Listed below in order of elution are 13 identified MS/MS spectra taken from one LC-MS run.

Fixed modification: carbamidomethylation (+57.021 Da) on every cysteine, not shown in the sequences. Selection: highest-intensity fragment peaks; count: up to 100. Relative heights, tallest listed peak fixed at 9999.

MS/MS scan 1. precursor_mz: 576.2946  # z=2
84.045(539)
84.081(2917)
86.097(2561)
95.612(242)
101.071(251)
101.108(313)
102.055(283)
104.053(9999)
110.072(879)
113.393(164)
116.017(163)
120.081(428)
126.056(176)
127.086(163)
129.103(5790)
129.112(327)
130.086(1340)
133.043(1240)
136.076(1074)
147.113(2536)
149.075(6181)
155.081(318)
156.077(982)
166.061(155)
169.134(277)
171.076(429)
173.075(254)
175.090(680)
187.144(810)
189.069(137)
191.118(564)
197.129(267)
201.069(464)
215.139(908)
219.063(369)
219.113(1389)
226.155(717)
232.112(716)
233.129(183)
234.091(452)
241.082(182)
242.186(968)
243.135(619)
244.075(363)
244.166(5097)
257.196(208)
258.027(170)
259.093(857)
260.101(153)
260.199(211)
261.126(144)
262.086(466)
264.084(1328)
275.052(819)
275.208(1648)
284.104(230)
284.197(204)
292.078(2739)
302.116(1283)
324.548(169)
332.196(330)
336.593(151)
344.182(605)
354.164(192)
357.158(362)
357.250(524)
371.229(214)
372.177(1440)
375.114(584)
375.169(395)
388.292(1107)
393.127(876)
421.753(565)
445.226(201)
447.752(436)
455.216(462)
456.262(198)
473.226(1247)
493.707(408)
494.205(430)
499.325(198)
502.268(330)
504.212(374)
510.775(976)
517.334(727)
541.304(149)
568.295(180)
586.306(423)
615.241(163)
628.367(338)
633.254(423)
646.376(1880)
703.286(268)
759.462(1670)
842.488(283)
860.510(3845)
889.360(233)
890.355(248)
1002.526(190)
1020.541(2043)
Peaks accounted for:
147.113,y1
275.208,y2
388.292,y3
517.334,y4
646.376,y5
759.462,y6
860.510,y7
1020.541,y8
510.775,y8^2+
292.078,b2
393.127,b3
129.103,y1-18
130.086,y1-17
257.196,y2-18
499.325,y4-18
628.367,y5-18
371.229,y6-18^2+
421.753,y7-18^2+
1002.526,y8-18
375.114,b3-18
264.084,a2
187.144,TI-28 internal
197.129,TI-18 internal
215.139,TI internal
234.091,CT-28 internal
241.082,EE-18 internal
242.186,LK internal
243.135,IE internal
244.075,CT-18 internal
259.093,EE internal
262.086,CT internal
344.182,TIE internal
354.164,IEE-18 internal
357.158,CTI-18 internal
372.177,IEE internal
375.169,CTI internal
473.226,TIEE internal
504.212,CTIE internal
84.045,imm. E-18
84.081,imm. K-17
86.097,imm. L/I
101.108,imm. K
102.055,imm. E
104.053,imm. M
133.043,imm. C(cam)
Possible identities:
1. MCTIEELKK: 99%
Chemical formula: C48H86N12O16S2
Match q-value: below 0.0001

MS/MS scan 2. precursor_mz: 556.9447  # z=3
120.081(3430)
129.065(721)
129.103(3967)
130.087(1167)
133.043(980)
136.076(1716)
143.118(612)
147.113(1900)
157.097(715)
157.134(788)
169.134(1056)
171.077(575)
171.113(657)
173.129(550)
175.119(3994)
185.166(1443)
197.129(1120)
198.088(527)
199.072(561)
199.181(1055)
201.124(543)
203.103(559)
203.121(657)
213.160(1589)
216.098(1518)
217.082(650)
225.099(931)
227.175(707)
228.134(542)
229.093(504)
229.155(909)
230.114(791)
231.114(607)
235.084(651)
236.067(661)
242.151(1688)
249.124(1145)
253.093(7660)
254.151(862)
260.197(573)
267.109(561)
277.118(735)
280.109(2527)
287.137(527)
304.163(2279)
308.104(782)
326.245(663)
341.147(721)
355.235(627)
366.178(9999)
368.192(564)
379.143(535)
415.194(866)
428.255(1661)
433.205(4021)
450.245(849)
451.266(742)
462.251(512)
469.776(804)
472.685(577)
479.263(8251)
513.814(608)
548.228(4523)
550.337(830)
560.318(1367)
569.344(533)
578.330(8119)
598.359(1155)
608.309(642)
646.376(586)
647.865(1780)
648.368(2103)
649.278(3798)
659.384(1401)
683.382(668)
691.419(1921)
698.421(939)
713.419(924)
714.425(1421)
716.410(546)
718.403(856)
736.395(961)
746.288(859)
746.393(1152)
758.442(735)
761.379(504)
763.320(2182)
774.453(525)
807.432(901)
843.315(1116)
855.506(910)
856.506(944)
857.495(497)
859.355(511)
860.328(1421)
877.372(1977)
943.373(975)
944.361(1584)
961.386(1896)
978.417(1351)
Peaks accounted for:
175.119,y1
304.163,y2
433.205,y3
548.228,y4
649.278,y5
763.320,y6
877.372,y7
978.417,y8
253.093,b2
366.178,b3
479.263,b4
578.330,b5
691.419,b6
287.137,y2-17
415.194,y3-18
746.288,y6-17
859.355,y7-18
961.386,y8-17
235.084,b2-18
560.318,b5-18
774.453,b7-18
225.099,a2
451.266,a4
550.337,a5
185.166,IV-28 internal
198.088,TN-18 internal
199.072,TD-18 internal
199.181,LI-28 internal
213.160,IV internal
216.098,TN internal
217.082,TD internal
227.175,LI internal
229.093,NN internal
326.245,LIV internal
Possible identities:
1. DHLIVITNNTDEER: 99%
Chemical formula: C69H113N21O27
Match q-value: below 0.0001

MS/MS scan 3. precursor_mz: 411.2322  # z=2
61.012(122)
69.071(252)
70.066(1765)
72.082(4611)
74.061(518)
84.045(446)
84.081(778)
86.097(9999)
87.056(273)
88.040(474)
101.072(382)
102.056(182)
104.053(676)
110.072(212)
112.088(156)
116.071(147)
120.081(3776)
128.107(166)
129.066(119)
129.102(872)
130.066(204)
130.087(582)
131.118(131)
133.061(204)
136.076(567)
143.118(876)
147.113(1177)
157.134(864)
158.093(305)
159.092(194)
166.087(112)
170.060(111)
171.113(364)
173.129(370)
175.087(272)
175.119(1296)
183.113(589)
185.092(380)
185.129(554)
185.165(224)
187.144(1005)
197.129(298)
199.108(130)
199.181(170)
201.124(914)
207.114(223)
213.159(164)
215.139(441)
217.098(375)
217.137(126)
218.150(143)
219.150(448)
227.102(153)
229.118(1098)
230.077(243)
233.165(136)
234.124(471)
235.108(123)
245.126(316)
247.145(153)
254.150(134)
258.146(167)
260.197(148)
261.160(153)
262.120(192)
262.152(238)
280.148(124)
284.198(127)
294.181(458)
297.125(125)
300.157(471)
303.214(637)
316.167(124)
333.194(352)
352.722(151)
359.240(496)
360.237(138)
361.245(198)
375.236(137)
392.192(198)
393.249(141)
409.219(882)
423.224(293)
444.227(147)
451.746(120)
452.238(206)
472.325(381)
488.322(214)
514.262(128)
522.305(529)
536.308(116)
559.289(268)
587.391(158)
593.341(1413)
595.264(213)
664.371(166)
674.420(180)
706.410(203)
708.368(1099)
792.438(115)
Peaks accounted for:
175.119,y1
262.152,y2
409.219,y3
522.305,y4
593.341,y5
708.368,y6
229.118,b2
300.157,b3
158.093,y1-17
245.126,y2-17
392.192,y3-17
201.124,a2
157.134,AL-28 internal
185.129,AL internal
207.114,FS-28 internal
217.098,FS-18 internal
233.165,LF-28 internal
235.108,FS internal
261.160,LF internal
86.097,imm. L/I
88.040,imm. D
112.088,imm. R-17
120.081,imm. F
Possible identities:
1. LDALFSR: 99%
Chemical formula: C37H60N10O11
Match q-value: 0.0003

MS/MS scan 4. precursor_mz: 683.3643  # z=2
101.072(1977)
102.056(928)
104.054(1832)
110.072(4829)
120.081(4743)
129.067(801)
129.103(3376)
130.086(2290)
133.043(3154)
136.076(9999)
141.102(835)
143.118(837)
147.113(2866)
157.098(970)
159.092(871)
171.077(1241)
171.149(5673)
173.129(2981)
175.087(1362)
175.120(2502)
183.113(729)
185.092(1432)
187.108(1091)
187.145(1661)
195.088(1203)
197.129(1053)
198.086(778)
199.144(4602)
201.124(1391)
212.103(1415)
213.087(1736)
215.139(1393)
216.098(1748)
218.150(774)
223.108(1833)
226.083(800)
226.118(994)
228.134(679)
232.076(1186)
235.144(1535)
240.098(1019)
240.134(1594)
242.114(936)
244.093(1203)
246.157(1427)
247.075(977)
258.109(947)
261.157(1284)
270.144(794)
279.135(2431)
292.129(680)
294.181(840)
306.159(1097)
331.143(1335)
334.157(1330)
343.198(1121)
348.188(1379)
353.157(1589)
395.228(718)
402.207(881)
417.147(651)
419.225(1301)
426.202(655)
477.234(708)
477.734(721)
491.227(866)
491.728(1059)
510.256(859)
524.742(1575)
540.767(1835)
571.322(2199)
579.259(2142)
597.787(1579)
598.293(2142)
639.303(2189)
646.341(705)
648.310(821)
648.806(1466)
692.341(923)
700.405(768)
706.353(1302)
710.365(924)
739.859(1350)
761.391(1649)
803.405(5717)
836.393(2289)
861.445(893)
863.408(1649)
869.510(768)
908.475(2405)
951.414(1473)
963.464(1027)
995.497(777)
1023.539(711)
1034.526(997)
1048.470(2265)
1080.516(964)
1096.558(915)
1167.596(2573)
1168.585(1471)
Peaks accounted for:
147.113,y1
294.181,y2
395.228,y3
510.256,y4
710.365,y6
908.475,y8
995.497,y9
1096.558,y10
1167.596,y11
199.144,b2
129.103,y1-18
130.086,y1-17
171.149,a2
120.081,imm. F
Possible identities:
1. VVATSPTSIDTFK: 90%
Chemical formula: C61H100N14O21
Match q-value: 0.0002

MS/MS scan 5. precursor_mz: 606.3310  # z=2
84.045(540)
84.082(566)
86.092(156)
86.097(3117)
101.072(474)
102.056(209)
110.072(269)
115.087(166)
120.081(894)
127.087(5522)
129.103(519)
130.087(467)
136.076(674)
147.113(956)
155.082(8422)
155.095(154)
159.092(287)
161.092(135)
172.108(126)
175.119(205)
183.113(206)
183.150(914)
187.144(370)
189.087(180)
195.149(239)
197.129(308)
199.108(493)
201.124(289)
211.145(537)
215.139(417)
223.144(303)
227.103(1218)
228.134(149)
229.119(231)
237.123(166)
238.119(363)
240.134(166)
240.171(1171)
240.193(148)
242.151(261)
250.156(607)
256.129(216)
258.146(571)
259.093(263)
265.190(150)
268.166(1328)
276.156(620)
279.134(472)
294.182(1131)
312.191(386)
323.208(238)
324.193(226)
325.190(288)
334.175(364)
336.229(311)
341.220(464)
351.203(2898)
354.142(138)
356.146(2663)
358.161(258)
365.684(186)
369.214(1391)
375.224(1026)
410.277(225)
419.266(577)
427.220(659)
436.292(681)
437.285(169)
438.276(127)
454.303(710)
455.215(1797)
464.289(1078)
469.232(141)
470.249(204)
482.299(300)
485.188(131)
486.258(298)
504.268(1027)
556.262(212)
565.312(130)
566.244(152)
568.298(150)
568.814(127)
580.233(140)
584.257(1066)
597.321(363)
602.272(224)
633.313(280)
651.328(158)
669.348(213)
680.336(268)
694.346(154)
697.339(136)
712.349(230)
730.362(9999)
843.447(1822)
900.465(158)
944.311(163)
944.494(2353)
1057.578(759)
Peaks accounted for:
147.113,y1
276.156,y2
375.224,y3
504.268,y4
633.313,y5
730.362,y6
365.684,y6^2+
843.447,y7
944.494,y8
1057.578,y9
155.082,b2
268.166,b3
369.214,b4
482.299,b5
129.103,y1-18
130.087,y1-17
258.146,y2-18
486.258,y4-18
712.349,y6-18
568.814,y10-18^2+
250.156,b3-18
351.203,b4-18
464.289,b5-18
127.087,a2
240.171,a3
341.220,a4
454.303,a5
597.321,precursor-18^2+
183.150,PL-28 internal
187.144,LT-28 internal
197.129,LT-18 internal
199.108,PE-28 internal
201.124,EV-28 internal
211.145,PL internal
215.139,LT internal
227.103,PE internal
229.119,EV internal
259.093,EE internal
294.182,PLT-18 internal
312.191,PLT internal
356.146,PEE internal
358.161,EEV internal
455.215,PEEV internal
469.232,IPEE internal
584.257,PEEVE internal
84.045,imm. E-18
84.082,imm. K-17
86.097,imm. L/I
102.056,imm. E
Possible identities:
1. GPLTIPEEVEK: 99%
Chemical formula: C54H90N12O19
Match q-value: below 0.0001

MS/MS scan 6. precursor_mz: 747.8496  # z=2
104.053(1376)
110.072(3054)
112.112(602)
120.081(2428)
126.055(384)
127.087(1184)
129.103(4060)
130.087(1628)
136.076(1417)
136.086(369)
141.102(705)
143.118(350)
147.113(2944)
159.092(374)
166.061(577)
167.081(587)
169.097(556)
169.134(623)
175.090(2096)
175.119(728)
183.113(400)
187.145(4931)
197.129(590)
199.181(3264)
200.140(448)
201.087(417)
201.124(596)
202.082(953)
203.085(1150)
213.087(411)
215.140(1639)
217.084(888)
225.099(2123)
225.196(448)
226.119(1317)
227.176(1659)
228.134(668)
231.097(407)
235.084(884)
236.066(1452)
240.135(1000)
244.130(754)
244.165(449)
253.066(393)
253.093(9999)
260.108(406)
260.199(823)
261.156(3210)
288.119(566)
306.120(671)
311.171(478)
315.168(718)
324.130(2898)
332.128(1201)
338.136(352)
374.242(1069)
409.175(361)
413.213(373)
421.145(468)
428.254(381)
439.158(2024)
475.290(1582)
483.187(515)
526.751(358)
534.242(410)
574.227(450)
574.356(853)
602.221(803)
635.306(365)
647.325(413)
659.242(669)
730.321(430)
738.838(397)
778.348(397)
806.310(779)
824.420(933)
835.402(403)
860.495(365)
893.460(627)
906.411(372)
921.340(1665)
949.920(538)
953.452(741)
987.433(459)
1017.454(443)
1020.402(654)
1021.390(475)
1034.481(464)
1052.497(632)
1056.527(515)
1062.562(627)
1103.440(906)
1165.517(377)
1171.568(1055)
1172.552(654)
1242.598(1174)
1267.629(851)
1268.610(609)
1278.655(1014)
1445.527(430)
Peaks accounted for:
147.113,y1
261.156,y2
374.242,y3
475.290,y4
574.356,y5
1056.527,y9
1171.568,y10
1242.598,y11
253.093,b2
324.130,b3
439.158,b4
602.221,b5
659.242,b6
806.310,b7
921.340,b8
1020.402,b9
129.103,y1-18
130.087,y1-17
244.130,y2-17
235.084,b2-18
306.120,b3-18
421.145,b4-18
1103.440,b10-18
225.099,a2
574.227,a5
738.838,precursor-18^2+
183.113,VT-18 internal
187.145,TL-28 internal
197.129,TL-18 internal
200.140,LN-28 internal
201.124,VT internal
215.140,TL internal
228.134,LN internal
428.254,VTLN internal
483.187,DYGF internal
110.072,imm. H
120.081,imm. F
136.076,imm. Y
Possible identities:
1. DHADYGFDVTLNK: 99%
Chemical formula: C66H95N17O23
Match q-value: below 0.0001
Likely co-fragmented peptide: MAEMQQMLEEEK (2+), giving b2 203.085, b3 332.128, y4 534.242, y5 647.325, y8 1034.481, y9 1165.517

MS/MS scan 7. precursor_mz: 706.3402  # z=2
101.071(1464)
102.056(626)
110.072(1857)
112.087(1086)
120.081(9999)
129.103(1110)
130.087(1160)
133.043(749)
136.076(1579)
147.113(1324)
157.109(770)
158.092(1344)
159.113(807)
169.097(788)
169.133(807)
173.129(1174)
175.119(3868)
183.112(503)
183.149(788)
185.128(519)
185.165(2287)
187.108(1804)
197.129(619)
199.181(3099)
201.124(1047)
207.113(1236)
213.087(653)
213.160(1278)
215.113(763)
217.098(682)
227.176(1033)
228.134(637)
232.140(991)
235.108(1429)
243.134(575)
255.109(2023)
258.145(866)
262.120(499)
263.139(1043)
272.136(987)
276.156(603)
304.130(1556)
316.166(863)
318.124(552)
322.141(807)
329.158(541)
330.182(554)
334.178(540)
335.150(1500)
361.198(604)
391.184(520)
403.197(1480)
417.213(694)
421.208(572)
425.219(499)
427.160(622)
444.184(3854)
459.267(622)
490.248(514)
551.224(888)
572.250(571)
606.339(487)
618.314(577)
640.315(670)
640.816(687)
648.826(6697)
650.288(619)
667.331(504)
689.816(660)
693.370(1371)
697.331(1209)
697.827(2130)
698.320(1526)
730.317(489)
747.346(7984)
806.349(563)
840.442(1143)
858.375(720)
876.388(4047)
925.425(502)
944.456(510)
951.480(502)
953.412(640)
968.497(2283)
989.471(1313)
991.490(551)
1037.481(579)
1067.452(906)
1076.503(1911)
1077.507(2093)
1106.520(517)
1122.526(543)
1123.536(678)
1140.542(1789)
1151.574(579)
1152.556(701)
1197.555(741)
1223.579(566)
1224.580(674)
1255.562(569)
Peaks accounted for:
175.119,y1
232.140,y2
459.267,y4
606.339,y5
693.370,y6
840.442,y7
968.497,y8
1140.542,y10
648.826,y11^2+
272.136,b2
329.158,b3
444.184,b4
806.349,b7
953.412,b8
1067.452,b9
157.109,y1-18
158.092,y1-17
215.113,y2-17
1122.526,y10-18
640.315,y11-17^2+
255.109,b2-17
427.160,b4-17
697.331,precursor-18^2+
697.827,precursor-17^2+
101.071,imm. Q
112.087,imm. R-17
120.081,imm. F
640.816,y11-17^2+ M+1
1123.536,y10-18 M+1
Possible identities:
1. DRGDQFSFNLGR: 99%
Chemical formula: C60H90N20O20
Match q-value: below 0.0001

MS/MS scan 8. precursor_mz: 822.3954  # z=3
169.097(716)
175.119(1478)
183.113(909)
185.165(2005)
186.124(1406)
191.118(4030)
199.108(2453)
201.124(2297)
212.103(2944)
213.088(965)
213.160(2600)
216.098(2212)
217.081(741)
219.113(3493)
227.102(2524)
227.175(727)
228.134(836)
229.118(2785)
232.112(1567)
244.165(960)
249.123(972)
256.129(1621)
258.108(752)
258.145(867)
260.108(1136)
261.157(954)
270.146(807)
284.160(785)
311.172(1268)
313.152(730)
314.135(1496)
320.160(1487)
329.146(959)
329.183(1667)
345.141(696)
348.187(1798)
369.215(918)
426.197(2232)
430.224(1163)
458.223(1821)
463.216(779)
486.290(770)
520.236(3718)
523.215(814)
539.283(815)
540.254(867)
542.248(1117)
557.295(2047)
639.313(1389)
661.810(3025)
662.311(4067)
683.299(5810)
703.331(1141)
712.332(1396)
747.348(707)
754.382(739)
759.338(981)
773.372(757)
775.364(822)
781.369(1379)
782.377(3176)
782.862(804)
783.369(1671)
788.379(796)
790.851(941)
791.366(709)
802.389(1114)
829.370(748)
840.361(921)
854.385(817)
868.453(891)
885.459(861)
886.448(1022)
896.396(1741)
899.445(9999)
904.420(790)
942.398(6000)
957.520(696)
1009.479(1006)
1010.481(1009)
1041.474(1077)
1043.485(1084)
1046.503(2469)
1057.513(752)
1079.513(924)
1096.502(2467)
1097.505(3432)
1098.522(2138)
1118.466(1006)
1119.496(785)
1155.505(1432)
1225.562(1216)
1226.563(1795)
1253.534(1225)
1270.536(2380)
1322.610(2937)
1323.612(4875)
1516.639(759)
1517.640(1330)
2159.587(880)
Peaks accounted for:
261.157,y2
348.187,y3
463.216,y4
232.112,y4^2+
520.236,y5
683.299,y6
782.377,y7
942.398,y8
1041.474,y9
1155.505,y10
1270.536,y11
790.851,y14^2+
229.118,b2
557.295,b5
885.459,b8
1253.534,y11-17
426.197,b4-18
539.283,b5-18
868.453,b8-17
201.124,a2
311.172,PNV internal
313.152,TNP internal
320.160,VYG internal
329.146,NVD internal
329.183,TNL internal
345.141,ETN internal
458.223,ETNL internal
639.313,PNVDNV internal
Possible identities:
1. VETNLLTNPNVDNVCVYGDSNK: 99%
Chemical formula: C103H165N29O39S
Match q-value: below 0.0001

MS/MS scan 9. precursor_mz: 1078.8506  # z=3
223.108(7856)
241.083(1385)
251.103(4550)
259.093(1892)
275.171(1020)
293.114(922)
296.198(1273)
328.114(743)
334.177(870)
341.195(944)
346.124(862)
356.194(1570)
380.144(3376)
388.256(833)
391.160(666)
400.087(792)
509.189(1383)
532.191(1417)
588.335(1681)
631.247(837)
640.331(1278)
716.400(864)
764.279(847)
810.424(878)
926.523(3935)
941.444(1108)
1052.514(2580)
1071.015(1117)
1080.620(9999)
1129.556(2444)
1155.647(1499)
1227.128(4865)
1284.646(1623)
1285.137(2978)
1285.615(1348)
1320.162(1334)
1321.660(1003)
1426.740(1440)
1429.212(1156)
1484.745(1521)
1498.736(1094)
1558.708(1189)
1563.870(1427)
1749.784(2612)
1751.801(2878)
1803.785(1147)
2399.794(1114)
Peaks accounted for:
275.171,y2
388.256,y3
588.335,y5
716.400,y6
926.523,y8
1155.647,y10
1563.870,y14
1227.128,y22^2+
1284.646,y23^2+
1320.162,y24^2+
251.103,b2
380.144,b3
509.189,b4
1071.015,y19-17^2+
764.279,b7-18
223.108,a2
241.083,EE-18 internal
259.093,EE internal
293.114,YE internal
296.198,PVV internal
328.114,EES-18 internal
334.177,VAY internal
346.124,EES internal
1285.137,y23^2+ M+1
Possible identities:
1. SYEESADPVVAYCAEHTAVQTPLQAELQK: 90%
Chemical formula: C140H216N36O50S
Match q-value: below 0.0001

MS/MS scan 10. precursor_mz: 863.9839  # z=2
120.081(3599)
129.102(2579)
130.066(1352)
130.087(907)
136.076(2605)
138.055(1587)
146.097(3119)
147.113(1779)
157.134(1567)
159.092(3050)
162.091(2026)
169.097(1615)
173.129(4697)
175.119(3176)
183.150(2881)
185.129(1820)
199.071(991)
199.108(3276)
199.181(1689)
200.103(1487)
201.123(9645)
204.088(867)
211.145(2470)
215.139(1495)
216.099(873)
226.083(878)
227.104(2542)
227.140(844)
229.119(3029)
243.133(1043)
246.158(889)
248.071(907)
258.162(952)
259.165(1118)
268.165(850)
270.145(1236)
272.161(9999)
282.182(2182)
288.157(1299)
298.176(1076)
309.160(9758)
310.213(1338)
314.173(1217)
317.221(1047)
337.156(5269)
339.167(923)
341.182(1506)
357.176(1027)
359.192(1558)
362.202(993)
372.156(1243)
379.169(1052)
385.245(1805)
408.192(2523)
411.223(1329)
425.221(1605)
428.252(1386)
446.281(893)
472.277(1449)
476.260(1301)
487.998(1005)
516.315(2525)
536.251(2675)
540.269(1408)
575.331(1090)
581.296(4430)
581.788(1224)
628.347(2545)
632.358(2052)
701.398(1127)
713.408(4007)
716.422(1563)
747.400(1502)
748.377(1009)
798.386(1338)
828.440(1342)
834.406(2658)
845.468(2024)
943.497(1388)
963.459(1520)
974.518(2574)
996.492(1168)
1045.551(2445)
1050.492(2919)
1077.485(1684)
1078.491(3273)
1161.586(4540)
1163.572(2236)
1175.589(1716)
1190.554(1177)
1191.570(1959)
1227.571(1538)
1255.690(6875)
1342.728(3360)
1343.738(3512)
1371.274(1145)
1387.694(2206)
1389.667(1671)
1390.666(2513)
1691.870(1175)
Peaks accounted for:
147.113,y1
317.221,y3
516.315,y5
716.422,y7
845.468,y8
974.518,y9
1045.551,y10
1255.690,y12
628.347,y12^2+
1342.728,y13
201.123,b2
272.161,b3
385.245,b4
472.277,b5
129.102,y1-18
130.087,y1-17
428.252,y4-17
828.440,y8-17
173.129,a2
282.182,PLA internal
298.176,LSP internal
314.173,LAE internal
411.223,PLAE internal
540.269,PLAEE internal
1343.738,y13 M+1
Possible identities:
1. SLALSPLAEESIAQGIK: 99%
Chemical formula: C76H131N19O26
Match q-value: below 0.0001

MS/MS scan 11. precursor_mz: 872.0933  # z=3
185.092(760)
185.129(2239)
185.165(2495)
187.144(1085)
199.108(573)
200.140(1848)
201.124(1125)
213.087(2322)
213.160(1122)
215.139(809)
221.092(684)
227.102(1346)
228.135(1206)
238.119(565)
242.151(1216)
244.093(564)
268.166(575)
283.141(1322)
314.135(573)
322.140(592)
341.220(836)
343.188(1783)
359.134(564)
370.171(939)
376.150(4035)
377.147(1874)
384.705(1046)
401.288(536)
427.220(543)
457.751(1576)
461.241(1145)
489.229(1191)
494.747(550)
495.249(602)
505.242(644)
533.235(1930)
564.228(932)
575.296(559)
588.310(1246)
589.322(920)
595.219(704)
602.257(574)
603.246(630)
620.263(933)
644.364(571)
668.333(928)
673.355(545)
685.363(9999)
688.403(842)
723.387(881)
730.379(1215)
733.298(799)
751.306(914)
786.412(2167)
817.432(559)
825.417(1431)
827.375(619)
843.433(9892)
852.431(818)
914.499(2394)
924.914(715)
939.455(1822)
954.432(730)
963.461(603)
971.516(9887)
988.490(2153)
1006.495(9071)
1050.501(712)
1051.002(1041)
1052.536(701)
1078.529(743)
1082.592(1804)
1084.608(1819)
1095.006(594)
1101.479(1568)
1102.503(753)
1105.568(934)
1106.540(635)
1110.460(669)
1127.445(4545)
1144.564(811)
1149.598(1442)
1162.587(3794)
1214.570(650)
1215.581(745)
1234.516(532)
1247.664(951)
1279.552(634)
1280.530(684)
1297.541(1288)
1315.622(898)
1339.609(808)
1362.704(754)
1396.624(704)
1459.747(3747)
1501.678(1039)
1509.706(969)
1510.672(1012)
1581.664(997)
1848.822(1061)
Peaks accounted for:
588.310,y5
685.363,y6
343.188,y6^2+
786.412,y7
843.433,y8
1006.495,y9
1105.568,y10
1162.587,y11
213.160,b2
963.461,b9
1339.609,b12
1509.706,b14
668.333,y6-17
384.705,y7-18^2+
825.417,y8-18
988.490,y9-18
494.747,y9-18^2+
185.165,a2
283.141,PGQ internal
322.140,YGT internal
370.171,PGTN internal
377.147,FND internal
533.235,PGTNY internal
620.263,PGTNYS internal
495.249,y9-18^2+ M+1
Possible identities:
1. LVPGTNYSMFNDLGVYGTPGQVER: 90%
Chemical formula: C116H176N30O37S
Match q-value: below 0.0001

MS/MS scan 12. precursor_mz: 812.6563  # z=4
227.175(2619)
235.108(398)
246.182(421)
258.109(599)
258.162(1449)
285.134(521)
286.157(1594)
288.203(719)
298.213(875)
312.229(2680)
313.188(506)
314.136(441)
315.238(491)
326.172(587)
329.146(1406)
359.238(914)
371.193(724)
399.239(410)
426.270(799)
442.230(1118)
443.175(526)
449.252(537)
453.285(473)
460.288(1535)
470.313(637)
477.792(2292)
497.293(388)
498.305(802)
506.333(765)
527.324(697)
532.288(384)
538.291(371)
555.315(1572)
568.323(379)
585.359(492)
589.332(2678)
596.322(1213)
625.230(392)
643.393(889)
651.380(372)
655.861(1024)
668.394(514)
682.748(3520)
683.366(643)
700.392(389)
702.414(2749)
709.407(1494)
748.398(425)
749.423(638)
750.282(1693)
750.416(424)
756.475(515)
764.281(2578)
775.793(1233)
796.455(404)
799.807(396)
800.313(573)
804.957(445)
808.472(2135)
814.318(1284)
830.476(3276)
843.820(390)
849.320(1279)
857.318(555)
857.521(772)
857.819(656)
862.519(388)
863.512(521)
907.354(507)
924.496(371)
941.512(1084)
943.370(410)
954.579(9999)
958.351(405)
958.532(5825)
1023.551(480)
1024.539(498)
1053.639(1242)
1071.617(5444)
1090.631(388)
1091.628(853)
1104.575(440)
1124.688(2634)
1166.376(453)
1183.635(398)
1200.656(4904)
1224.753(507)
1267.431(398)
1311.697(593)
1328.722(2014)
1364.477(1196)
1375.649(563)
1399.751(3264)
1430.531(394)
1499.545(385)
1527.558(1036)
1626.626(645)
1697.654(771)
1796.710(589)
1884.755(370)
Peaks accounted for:
246.182,y2
506.333,y4
643.393,y5
756.475,y6
857.521,y7
954.579,y8
477.792,y8^2+
1053.639,y9
527.324,y9^2+
1124.688,y10
1375.649,y24^2+
312.229,b3
498.305,b4
470.313,a4
314.136,PTD internal
399.239,IVW internal
443.175,PTDE internal
449.252,PTLH internal
596.322,PTLHF internal
709.407,PTLHFL internal
Possible identities:
1. VIVWPTDEMCSHGYADYVAVPTLHFLVK: 90%
Chemical formula: C151H223N35O41S2
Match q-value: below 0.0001
Likely co-fragmented peptide: LLAQELQQLETALR (2+), giving b2 227.175, y2 288.203, b3 298.213, y3 359.238, b4 426.270, y4 460.288, b5 555.315, y5 589.332, b6 668.394, y6 702.414, b7 796.455, y7 830.476, y8 958.532, y9 1071.617, y10 1200.656, y11 1328.722, y12 1399.751

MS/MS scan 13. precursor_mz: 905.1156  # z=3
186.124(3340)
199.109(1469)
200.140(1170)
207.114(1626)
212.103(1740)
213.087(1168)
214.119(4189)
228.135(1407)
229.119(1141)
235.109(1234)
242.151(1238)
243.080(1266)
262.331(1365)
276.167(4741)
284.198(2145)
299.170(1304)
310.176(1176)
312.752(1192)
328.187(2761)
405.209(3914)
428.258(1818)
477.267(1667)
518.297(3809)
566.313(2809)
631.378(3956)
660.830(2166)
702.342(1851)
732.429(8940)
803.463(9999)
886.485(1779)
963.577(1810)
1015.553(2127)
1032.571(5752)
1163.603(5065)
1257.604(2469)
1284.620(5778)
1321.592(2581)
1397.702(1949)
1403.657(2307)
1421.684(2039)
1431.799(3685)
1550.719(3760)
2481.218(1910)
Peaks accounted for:
276.167,y2
405.209,y3
518.297,y4
631.378,y5
732.429,y6
803.463,y7
1032.571,y9
1163.603,y10
1421.684,b12
1550.719,b13
1015.553,y9-17
213.087,b2-18
1403.657,b12-18
702.342,b12-18^2+
199.109,TP internal
207.114,SF-28 internal
229.119,LD internal
235.109,SF internal
566.313,PLAFH internal
Possible identities:
1. ETPLAFHYLDSFEMQTATLLETR: 90%
Chemical formula: C122H185N29O39S
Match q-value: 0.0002

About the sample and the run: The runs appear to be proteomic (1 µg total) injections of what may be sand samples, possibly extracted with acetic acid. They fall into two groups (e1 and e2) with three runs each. Digestion was done with trypsin. These are HCD spectra.